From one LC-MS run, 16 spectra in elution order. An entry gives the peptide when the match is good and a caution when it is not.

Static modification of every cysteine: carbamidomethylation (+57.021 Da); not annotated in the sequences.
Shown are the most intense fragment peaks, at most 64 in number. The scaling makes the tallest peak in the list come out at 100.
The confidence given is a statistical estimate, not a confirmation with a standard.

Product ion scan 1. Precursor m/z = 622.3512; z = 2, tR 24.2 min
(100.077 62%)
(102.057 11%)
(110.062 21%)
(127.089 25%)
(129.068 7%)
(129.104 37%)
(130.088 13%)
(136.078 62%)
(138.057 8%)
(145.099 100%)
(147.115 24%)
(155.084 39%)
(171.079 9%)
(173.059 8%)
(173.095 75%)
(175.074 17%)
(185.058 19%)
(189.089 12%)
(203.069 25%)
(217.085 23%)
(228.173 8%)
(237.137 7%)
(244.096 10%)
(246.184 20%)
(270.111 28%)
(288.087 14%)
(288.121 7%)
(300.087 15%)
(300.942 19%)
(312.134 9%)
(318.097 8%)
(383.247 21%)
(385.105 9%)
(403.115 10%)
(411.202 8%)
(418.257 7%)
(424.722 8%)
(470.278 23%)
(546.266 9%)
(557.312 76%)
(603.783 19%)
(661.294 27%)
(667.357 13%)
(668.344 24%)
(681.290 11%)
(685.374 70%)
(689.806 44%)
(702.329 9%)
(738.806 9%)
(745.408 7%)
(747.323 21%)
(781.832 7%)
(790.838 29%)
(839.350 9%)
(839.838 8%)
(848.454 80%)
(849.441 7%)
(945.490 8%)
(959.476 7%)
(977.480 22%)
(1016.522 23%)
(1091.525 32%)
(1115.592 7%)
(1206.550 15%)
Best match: KVAAETGINQGR (90%)
Fragment ions: [(1016.522, "y10"), (102.057, "imm. E"), (945.490, "y9"), (228.173, "b2"), (745.408, "y7"), (1115.592, "y11")]
Likely also present: ATDSDGNDNEYQSSHVK, charge 3, m/z 622.94; its peaks: y1 147.115, b2 173.095, y2 246.184, b3 288.121, y3 383.247, y4 470.278, y5 557.312, y6 685.374, y8 977.480, y9 1091.525, y10 1206.550

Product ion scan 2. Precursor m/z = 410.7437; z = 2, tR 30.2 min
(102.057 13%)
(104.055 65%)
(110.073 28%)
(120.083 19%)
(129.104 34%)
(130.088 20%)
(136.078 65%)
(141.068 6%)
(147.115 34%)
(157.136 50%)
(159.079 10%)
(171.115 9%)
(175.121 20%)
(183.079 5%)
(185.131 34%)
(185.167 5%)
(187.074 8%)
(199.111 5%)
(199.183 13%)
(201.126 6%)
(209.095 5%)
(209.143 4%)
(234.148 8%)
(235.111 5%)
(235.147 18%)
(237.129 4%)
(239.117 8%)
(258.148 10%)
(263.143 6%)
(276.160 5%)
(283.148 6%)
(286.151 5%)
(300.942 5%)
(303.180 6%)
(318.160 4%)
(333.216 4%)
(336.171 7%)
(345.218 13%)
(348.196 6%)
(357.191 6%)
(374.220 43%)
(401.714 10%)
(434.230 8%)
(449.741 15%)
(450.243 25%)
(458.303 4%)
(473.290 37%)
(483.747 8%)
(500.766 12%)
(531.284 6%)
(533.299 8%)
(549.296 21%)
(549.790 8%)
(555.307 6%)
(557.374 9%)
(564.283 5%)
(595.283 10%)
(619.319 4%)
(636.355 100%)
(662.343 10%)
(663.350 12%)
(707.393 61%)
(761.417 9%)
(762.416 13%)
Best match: IAYVAQR (99%)
Fragment ions: [(636.355, "y5"), (136.078, "imm. Y"), (707.393, "y6"), (157.136, "a2"), (374.220, "y3"), (473.290, "y4"), (185.131, "b2"), (175.121, "y1"), (235.147, "int. YV-CO"), (171.115, "int. VA"), (303.180, "y2"), (263.143, "int. YV"), (357.191, "y3-NH3"), (348.196, "b3"), (235.111, "int. AY")]
Likely also present: MPTHVEVSAEK, charge 3, m/z 409.88; its peaks: y1 147.115, y2 276.160, y4 434.230, y5 533.299, y6 662.343, y7 761.417

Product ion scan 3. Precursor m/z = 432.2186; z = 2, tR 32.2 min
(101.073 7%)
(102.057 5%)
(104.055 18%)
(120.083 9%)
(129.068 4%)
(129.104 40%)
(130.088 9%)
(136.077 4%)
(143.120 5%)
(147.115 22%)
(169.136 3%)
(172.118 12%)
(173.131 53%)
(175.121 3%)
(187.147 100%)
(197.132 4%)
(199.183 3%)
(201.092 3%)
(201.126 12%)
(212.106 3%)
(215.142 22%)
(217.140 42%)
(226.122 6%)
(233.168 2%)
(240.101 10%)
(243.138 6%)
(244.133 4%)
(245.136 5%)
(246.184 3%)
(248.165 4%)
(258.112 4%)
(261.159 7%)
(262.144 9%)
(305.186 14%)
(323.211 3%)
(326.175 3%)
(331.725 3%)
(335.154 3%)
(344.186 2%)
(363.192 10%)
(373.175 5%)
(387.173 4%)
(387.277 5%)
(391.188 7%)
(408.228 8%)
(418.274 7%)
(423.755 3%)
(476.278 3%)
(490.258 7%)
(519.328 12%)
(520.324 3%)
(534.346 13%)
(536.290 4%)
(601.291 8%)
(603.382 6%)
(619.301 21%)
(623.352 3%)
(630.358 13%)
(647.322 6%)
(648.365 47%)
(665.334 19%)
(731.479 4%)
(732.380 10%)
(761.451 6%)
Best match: MIEVEDK (99%)
Fragment ions: [(217.140, "a2"), (129.104, "y1-H2O"), (147.115, "y1"), (619.301, "y5"), (104.055, "imm. M"), (732.380, "y6"), (262.144, "y2"), (130.088, "y1-NH3"), (601.291, "y5-H2O"), (490.258, "y4"), (391.188, "y3"), (373.175, "y3-H2O"), (245.136, "b2"), (102.057, "imm. E"), (244.133, "y2-H2O")]

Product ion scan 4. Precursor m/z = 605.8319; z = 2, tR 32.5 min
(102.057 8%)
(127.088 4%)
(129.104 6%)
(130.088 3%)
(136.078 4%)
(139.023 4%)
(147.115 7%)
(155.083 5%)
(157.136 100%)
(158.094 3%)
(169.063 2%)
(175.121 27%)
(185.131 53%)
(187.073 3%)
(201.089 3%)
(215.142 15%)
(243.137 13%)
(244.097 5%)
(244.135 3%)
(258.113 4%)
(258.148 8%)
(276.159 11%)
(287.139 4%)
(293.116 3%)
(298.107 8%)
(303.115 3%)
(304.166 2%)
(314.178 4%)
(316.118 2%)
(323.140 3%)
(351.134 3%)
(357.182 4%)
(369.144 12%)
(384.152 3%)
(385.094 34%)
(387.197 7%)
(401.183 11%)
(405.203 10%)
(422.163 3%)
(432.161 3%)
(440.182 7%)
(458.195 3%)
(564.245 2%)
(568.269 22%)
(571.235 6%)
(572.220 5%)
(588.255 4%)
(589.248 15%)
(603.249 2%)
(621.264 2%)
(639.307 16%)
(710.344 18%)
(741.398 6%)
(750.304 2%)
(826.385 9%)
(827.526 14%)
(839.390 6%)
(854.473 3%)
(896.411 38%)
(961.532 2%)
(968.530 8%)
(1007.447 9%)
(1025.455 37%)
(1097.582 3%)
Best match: IENINTHLEK (90%)
Fragment ions: [(215.142, "a2"), (243.137, "b2"), (276.159, "y2"), (102.057, "imm. E"), (968.530, "y8"), (258.148, "y2-H2O"), (147.115, "y1"), (741.398, "y6"), (129.104, "y1-H2O"), (314.178, "y5(2+)"), (357.182, "b3"), (130.088, "y1-NH3"), (1097.582, "y9")]
Likely also present: ALEGEAAYEEK, charge 2, m/z 605.29; its peaks: b2 185.131, y3 405.203, y4 568.269, y5 639.307, y6 710.344, y7 839.390, y8 896.411, y9 1025.455

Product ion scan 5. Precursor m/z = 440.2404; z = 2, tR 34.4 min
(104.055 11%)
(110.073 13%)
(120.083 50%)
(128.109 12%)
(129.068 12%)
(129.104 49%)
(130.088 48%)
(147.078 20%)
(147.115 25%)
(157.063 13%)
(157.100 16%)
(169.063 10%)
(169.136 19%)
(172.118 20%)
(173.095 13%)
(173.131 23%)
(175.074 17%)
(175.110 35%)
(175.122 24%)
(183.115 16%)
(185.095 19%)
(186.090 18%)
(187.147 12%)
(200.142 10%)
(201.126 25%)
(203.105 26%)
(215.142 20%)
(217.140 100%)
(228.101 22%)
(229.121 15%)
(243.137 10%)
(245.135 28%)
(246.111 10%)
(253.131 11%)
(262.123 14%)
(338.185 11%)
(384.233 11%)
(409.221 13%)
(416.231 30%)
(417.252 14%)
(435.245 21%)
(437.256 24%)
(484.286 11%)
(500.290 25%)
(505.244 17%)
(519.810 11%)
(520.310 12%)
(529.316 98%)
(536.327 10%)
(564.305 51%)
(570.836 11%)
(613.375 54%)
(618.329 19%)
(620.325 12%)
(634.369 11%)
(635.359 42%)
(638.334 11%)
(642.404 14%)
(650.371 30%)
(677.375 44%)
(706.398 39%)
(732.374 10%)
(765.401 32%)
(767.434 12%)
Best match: TTLEIM[Oxidation]R (55%); alternatively TTIEIM[Oxidation]R (25%)
Leucine and isoleucine cannot be told apart here.
Fragment ions, assuming the first: [(677.375, "y5"), (175.110, "a2"), (203.105, "b2"), (175.122, "y1"), (435.245, "y3"), (185.095, "b2-H2O"), (104.055, "imm. M")]

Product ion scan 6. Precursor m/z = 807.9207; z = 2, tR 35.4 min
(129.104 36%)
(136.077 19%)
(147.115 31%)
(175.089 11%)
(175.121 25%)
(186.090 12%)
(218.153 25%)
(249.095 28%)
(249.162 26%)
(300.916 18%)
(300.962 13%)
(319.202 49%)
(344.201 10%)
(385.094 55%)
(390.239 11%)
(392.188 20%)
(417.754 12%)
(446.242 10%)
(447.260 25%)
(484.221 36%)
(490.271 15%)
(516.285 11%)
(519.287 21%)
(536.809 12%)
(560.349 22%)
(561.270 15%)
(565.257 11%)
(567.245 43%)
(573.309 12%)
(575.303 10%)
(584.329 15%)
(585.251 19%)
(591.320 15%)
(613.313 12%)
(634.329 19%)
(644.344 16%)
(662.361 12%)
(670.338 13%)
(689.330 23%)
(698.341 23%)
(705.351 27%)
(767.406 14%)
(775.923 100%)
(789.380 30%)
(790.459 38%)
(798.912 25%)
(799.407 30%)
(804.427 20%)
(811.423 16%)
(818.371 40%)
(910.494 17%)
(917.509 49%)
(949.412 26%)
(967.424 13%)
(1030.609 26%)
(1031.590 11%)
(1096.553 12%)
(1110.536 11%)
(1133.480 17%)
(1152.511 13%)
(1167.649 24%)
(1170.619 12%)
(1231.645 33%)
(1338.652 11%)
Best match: M[Oxidation]TAQHILVADEATAK (99%)
Fragment ions: [(775.923, "parent-CH4SO(2+)"), (319.202, "y3"), (917.509, "y9"), (567.245, "b5-H2O"), (129.104, "y1-H2O"), (147.115, "y1"), (799.407, "parent-NH3(2+)"), (249.095, "b2"), (705.351, "y7"), (218.153, "y2"), (798.912, "parent-H2O(2+)"), (1167.649, "y11"), (698.341, "b6"), (519.287, "y5"), (804.427, "y8"), (585.251, "b5"), (910.494, "b8"), (811.423, "b7"), (584.329, "y11(2+)"), (1096.553, "b10"), (613.313, "b11(2+)"), (390.239, "y4")]
Likely also present: YLDIDANQHVNNAK, charge 2, m/z 807.91; its peaks: b3 392.188, y4 446.242, y10 1110.536, y12 1338.652

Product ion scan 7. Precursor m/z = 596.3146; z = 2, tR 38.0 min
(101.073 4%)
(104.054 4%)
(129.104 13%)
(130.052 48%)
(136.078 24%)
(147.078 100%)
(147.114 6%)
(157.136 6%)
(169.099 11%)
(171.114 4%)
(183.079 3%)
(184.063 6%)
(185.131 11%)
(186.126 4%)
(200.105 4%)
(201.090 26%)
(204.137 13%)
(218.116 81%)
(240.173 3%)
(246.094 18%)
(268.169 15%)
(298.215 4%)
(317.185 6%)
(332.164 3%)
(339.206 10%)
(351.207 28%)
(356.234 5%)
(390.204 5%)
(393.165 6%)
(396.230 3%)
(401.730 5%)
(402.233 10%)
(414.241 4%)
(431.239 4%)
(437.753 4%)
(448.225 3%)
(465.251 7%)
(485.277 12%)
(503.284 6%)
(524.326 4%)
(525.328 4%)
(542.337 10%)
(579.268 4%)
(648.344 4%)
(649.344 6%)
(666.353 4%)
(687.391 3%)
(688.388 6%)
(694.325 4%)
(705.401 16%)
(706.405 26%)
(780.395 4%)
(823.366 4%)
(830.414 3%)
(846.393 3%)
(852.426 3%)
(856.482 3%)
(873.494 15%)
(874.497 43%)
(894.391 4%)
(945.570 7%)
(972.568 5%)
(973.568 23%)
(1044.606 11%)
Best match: IALAEAAETM[Oxidation]R (90%)
Fragment ions: [(185.131, "b2"), (157.136, "a2"), (823.366, "y7"), (104.054, "imm. M"), (694.325, "y6"), (894.391, "y8"), (298.215, "b3")]
Likely also present: KQVSVYPAVAQ, charge 2, m/z 595.34; its peaks: y1 147.078, y2 218.116, y3 317.185, b3 356.234, y5 485.277, b5 542.337, y6 648.344, b6 705.401, b8 873.494

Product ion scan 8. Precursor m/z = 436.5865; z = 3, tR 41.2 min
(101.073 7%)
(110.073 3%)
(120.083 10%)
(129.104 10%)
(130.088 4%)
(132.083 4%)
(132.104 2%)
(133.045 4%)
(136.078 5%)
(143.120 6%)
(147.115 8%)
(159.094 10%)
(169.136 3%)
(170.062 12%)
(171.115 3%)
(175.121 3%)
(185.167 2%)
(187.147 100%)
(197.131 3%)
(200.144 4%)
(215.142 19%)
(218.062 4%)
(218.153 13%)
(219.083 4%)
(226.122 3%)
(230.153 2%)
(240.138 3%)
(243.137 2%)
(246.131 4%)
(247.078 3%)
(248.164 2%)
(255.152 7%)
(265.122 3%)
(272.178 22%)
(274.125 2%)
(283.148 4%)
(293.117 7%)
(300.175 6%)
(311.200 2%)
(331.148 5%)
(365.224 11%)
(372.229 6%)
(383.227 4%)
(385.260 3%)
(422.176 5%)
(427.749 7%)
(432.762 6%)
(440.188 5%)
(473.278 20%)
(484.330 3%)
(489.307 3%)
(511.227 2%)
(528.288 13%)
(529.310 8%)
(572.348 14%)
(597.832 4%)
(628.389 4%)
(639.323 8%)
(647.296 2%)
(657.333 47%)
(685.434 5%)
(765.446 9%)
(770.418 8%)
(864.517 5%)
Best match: LGCLVGSHVIPR (90%)
Fragment ions: [(272.178, "y2"), (765.446, "y7"), (255.152, "y2-NH3"), (432.762, "y8(2+)"), (143.120, "a2"), (331.148, "b3"), (864.517, "y8"), (597.832, "y11(2+)"), (383.227, "y7(2+)"), (133.045, "imm. C(cam)"), (489.307, "y9(2+)"), (484.330, "y4"), (385.260, "y3"), (171.115, "b2"), (175.121, "y1"), (110.073, "imm. H"), (311.200, "y5(2+)")]
Likely also present: TLEYFAK, charge 2, m/z 436.24; its peaks: y1 147.115, b2 215.142, y2 218.153, y3 365.224, y4 528.288, y5 657.333, y6 770.418

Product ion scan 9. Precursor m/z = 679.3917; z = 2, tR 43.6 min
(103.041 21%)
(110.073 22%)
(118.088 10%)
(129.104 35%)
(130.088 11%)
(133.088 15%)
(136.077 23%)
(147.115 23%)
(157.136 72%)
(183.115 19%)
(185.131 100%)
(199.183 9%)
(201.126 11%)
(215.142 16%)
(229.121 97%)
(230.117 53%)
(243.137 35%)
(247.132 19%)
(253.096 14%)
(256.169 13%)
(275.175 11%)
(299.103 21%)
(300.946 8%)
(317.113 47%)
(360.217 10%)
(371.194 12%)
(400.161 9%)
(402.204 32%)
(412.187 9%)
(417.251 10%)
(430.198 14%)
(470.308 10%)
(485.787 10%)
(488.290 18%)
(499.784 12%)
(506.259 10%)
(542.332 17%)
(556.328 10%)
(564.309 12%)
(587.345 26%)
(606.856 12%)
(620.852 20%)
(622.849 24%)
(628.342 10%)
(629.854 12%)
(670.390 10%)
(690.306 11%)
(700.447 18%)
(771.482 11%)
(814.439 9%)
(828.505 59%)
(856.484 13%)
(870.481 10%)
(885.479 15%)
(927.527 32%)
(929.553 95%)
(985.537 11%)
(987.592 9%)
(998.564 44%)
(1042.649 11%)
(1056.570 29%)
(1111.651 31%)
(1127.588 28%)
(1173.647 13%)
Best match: IAADKEKELLEV (99%)
Fragment ions: [(185.131, "b2"), (229.121, "y2-H2O"), (157.136, "a2"), (998.564, "b9"), (1111.651, "b10"), (622.849, "y11(2+)"), (620.852, "b11(2+)"), (247.132, "y2"), (885.479, "b8"), (256.169, "b3"), (1173.647, "y10"), (371.194, "b4"), (499.784, "b9(2+)"), (670.390, "parent-H2O(2+)"), (556.328, "b10(2+)"), (118.088, "y1"), (360.217, "y3"), (628.342, "b6"), (485.787, "y8-NH3(2+)"), (987.592, "y8")]

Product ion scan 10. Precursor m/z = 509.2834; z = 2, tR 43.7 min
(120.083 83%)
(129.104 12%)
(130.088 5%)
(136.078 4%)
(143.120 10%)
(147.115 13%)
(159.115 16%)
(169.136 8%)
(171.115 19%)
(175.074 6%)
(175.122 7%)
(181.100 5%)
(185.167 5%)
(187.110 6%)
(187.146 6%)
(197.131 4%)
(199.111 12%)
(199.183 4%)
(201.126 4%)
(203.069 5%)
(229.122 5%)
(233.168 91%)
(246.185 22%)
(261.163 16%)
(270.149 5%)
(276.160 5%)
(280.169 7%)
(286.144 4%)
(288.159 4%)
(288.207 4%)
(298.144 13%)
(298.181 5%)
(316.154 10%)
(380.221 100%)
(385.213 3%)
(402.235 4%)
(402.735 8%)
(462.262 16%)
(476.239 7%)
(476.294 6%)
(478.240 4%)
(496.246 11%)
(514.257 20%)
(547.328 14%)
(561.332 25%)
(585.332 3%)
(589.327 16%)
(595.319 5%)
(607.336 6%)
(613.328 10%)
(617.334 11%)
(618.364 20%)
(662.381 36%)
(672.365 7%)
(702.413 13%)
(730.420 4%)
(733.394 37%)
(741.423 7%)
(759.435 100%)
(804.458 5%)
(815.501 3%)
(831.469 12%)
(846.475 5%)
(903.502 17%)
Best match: DSLLLAEEK (90%)
Fragment ions: [(589.327, "y5"), (702.413, "y6"), (147.115, "y1"), (298.144, "b3-H2O"), (129.104, "y1-H2O"), (316.154, "b3"), (476.239, "y4"), (175.074, "a2"), (130.088, "y1-NH3"), (203.069, "b2"), (276.160, "y2"), (288.159, "a3"), (815.501, "y7")]

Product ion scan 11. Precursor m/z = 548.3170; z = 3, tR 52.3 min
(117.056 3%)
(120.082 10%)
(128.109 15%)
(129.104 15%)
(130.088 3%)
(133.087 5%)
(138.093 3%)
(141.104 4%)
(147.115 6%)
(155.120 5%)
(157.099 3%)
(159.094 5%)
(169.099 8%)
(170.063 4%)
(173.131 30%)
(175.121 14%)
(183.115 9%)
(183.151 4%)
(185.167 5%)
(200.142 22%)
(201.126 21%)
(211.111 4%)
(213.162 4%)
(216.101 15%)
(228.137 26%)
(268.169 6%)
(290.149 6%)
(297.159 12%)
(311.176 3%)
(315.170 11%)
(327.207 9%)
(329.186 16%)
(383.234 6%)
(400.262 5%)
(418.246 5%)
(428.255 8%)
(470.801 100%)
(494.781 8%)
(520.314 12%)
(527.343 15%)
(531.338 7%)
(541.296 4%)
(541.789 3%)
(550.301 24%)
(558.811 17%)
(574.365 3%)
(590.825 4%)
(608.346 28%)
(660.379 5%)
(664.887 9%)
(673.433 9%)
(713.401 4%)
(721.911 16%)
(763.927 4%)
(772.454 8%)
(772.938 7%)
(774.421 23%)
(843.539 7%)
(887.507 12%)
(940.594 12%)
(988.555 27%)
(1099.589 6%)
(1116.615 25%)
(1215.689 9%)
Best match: VTNLVQTINELKDR (99%)
Fragment ions: [(173.131, "a2"), (608.346, "y10(2+)"), (988.555, "y8"), (228.137, "int. NL"), (1116.615, "y9"), (550.301, "y9-NH3(2+)"), (774.421, "y6"), (200.142, "int. NL-CO"), (201.126, "b2"), (558.811, "y9(2+)"), (721.911, "y12(2+)"), (329.186, "int. TNL"), (216.101, "int. TN"), (175.121, "y1"), (297.159, "b3-H2O"), (887.507, "y7"), (315.170, "b3"), (327.207, "int. NLV"), (183.115, "b2-H2O"), (664.887, "y11(2+)"), (1215.689, "y10"), (494.781, "y8(2+)"), (428.255, "b4"), (1099.589, "y9-NH3"), (290.149, "y2"), (400.262, "a4"), (418.246, "y3"), (660.379, "y5"), (185.167, "int. LV-CO"), (763.927, "y13-NH3(2+)"), (213.162, "int. LV"), (713.401, "y12-NH3(2+)"), (311.176, "int. TNL-H2O")]

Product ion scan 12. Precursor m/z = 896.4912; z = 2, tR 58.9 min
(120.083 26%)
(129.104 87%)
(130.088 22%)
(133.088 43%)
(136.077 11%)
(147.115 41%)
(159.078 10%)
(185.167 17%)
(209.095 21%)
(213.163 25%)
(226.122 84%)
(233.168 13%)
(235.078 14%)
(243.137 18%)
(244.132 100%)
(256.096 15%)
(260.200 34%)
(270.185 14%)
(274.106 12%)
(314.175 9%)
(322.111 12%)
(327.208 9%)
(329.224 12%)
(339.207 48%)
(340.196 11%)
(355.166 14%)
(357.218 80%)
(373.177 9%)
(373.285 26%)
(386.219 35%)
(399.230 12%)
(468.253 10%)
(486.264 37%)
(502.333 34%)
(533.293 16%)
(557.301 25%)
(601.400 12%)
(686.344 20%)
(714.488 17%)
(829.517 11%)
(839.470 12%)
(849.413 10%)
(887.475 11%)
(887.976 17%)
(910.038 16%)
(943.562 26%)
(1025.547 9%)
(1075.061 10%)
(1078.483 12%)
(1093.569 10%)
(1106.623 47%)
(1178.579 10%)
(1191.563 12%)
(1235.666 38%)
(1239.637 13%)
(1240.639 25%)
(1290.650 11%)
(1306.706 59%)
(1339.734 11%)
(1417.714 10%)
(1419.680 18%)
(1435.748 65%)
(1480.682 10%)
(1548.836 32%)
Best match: DKIEAEYNDLVELIK (90%)
Fragment ions: [(244.132, "b2"), (129.104, "y1-H2O"), (226.122, "b2-H2O"), (357.218, "b3"), (1435.748, "y12"), (1306.706, "y11"), (339.207, "b3-H2O"), (1106.623, "y9"), (147.115, "y1"), (1235.666, "y10"), (486.264, "b4"), (502.333, "y4"), (260.200, "y2"), (1548.836, "y13"), (373.285, "y3"), (943.562, "y8"), (557.301, "b5"), (213.163, "int. LV"), (130.088, "y1-NH3"), (686.344, "b6"), (243.137, "int. IE"), (1419.680, "b12"), (714.488, "y6"), (185.167, "int. LV-CO"), (887.976, "parent-NH3(2+)"), (601.400, "y5"), (329.224, "a3"), (1078.483, "b9"), (1191.563, "b10"), (136.077, "imm. Y"), (829.517, "y7"), (887.475, "parent-H2O(2+)"), (1290.650, "b11"), (849.413, "b7"), (468.253, "b4-H2O"), (314.175, "int. IEA")]
Likely also present: SM[Oxidation]SMVFQNFGLFPNR, charge 2, m/z 895.94; its peaks: b2 235.078, b3 322.111, y3 386.219, y4 533.293, y10 1239.637

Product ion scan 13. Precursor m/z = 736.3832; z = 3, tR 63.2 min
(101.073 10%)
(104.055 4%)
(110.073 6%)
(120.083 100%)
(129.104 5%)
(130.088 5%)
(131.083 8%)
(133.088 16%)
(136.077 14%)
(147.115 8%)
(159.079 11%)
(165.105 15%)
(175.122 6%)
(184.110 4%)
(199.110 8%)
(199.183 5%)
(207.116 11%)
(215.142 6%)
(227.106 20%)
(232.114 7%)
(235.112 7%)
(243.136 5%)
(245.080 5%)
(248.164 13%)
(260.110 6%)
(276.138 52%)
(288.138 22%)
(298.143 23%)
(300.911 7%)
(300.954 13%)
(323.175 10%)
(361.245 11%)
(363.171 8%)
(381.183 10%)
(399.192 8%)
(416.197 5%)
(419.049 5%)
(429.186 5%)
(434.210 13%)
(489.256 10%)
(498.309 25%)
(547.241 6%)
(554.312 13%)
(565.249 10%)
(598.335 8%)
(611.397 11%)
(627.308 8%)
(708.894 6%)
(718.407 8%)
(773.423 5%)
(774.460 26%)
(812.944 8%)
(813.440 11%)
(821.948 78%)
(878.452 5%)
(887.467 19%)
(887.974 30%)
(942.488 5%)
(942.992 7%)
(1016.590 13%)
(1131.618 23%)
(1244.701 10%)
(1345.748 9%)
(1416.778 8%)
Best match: ASFQMPEATLDEIYIHLTK (99%)
Fragment ions: [(120.083, "imm. F"), (821.948, "y14(2+)"), (276.138, "int. FQ"), (887.974, "y15(2+) M+1"), (774.460, "y6"), (498.309, "y4"), (1131.618, "y9"), (298.143, "int. PEA"), (288.138, "b3-H2O"), (227.106, "int. PE"), (887.467, "y15(2+)"), (136.077, "imm. Y"), (1016.590, "y8"), (434.210, "b4"), (248.164, "y2"), (813.440, "y14-NH3(2+)"), (361.245, "y3"), (611.397, "y5"), (159.079, "b2"), (207.116, "int. SF-CO"), (1244.701, "y10"), (565.249, "b5"), (101.073, "imm. Q"), (1345.748, "y11"), (131.083, "a2"), (1416.778, "y12"), (147.115, "y1"), (812.944, "y14-H2O(2+)"), (199.110, "int. PE-CO"), (363.171, "int. SFQ"), (627.308, "int. PEATLD"), (399.192, "int. PEAT"), (235.112, "int. SF"), (232.114, "int. QM-CO"), (942.992, "y16-NH3(2+)"), (110.073, "imm. H"), (547.241, "b5-H2O"), (708.894, "y12(2+)"), (260.110, "int. QM"), (215.142, "int. TL"), (129.104, "y1-H2O"), (245.080, "int. DE"), (243.136, "int. EI"), (878.452, "y15-H2O(2+)"), (773.423, "y13(2+)"), (416.197, "b4-H2O"), (130.088, "y1-NH3"), (942.488, "y16-H2O(2+)"), (429.186, "int. MPEA"), (104.055, "imm. M")]

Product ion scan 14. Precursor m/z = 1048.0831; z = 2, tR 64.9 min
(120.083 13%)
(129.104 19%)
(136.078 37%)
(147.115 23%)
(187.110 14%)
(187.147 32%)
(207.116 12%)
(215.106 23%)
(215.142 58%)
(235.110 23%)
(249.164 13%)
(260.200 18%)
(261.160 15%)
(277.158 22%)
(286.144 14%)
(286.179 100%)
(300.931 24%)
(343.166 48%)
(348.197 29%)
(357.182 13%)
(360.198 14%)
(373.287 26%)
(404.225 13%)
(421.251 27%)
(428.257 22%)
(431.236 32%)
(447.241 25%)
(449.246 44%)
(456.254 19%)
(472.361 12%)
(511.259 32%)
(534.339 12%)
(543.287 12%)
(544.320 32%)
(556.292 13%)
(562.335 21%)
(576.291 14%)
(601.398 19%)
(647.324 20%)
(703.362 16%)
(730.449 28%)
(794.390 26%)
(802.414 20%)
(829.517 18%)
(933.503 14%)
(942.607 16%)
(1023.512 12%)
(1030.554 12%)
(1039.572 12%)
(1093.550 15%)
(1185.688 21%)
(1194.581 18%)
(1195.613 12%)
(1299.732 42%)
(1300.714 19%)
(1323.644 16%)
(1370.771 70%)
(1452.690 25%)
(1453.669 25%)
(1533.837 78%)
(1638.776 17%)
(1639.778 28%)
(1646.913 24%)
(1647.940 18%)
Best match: TLAYLYANDQLVEEVLLK (99%)
Fragment ions: [(286.179, "b3"), (1533.837, "y13"), (1370.771, "y12"), (215.142, "b2"), (449.246, "b4"), (1299.732, "y11"), (136.078, "imm. Y"), (544.320, "b5-H2O"), (187.147, "a2"), (511.259, "int. AYLY"), (431.236, "b4-H2O"), (348.197, "int. LAY"), (730.449, "y6"), (421.251, "a4"), (373.287, "y3"), (1646.913, "y14"), (235.110, "int. AY"), (147.115, "y1"), (277.158, "int. YL"), (1185.688, "y10"), (562.335, "b5"), (601.398, "y5"), (129.104, "y1-H2O"), (829.517, "y7"), (260.200, "y2"), (942.607, "y8"), (249.164, "int. YL-CO"), (357.182, "int. DQL"), (1039.572, "parent-NH3(2+)"), (534.339, "a5"), (207.116, "int. AY-CO")]
Likely also present: DVAGLSVEETAEVFAEWNK, charge 2, m/z 1047.52; its peaks: b2 215.106, y2 261.160, b3 286.144, b4 343.166, y3 447.241, b5 456.254, b6 543.287, y5 647.324, y6 794.390, y9 1093.550, y11 1323.644, y12 1452.690, y14 1638.776

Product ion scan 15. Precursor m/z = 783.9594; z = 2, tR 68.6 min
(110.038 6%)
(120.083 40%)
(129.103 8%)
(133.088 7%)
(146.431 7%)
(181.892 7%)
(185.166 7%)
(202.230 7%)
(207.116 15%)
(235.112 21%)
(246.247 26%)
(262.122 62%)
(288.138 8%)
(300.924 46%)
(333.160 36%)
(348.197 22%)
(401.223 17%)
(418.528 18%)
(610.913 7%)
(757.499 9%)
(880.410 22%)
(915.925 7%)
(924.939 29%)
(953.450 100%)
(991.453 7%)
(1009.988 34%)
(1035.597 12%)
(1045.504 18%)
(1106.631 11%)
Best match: SFLLADYVILGISR (90%)
Fragment ions: [(120.083, "imm. F"), (348.197, "b3"), (235.112, "b2"), (207.116, "a2"), (1035.597, "y9"), (1106.631, "y10"), (757.499, "y7")]

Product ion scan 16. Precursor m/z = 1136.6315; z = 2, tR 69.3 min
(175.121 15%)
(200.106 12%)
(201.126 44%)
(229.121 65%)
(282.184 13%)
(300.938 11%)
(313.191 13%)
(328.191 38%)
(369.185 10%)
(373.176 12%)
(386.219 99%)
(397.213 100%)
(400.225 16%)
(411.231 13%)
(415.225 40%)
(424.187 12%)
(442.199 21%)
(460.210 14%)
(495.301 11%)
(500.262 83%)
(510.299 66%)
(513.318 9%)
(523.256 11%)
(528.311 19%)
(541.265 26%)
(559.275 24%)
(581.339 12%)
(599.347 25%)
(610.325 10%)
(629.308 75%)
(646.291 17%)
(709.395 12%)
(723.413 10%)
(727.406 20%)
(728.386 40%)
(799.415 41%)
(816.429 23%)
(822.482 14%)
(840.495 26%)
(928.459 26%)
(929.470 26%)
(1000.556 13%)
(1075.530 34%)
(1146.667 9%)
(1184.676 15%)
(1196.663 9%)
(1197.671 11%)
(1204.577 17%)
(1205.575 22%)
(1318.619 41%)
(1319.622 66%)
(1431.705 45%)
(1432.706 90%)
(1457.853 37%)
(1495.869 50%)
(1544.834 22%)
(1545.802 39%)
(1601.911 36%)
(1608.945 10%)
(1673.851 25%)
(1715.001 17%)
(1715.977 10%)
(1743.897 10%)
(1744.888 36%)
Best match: DGFASSVLPTIALAISPLADSAR (90%)
Fragment ions: [(1495.869, "y15"), (816.429, "y8"), (646.291, "b7-H2O"), (175.121, "y1"), (1184.676, "y12"), (1000.556, "y10"), (1608.945, "y16")]

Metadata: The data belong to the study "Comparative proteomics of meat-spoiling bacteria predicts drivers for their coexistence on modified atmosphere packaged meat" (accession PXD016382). The sample: material: bacterial cells; medium: meat simulation medium; time: exponential growth phase. Peptides were generated by digestion with trypsin. Instrument: Q Exactive HF-X; fragmentation: HCD.